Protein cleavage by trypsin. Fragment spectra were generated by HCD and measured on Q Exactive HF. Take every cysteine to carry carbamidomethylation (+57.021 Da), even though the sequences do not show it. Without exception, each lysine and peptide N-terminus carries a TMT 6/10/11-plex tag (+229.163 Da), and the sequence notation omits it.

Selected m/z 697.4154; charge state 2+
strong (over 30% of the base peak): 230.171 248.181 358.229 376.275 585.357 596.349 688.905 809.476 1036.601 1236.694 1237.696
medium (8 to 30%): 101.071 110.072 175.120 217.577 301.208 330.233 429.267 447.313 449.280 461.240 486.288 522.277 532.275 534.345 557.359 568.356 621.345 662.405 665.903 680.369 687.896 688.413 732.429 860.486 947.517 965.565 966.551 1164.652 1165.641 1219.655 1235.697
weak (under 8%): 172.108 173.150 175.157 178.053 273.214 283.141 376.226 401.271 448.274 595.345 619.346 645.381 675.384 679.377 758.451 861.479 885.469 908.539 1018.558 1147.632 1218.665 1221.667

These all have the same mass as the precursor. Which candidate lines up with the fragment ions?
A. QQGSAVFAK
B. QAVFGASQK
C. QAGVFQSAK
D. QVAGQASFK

The answer is C, QAGVFQSAK. b and y ions matched to peaks: 8 for A, 8 for B, 16 for C and 6 for D.

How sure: 0.99
Fragment ions:
376.275	y1
447.313	y2
534.345	y3
662.405	y4
809.476	y5
908.539	y6
965.565	y7
1036.601	y8
358.229	b1
429.267	b2
486.288	b3
585.357	b4
732.429	b5
860.486	b6
947.517	b7
1018.558	b8
645.381	y4-NH3
330.233	a1
401.271	a2
557.359	a4
688.413	precursor-H2O²⁺
688.905	precursor-NH3²⁺
101.071	Q immonium
230.171	intact tag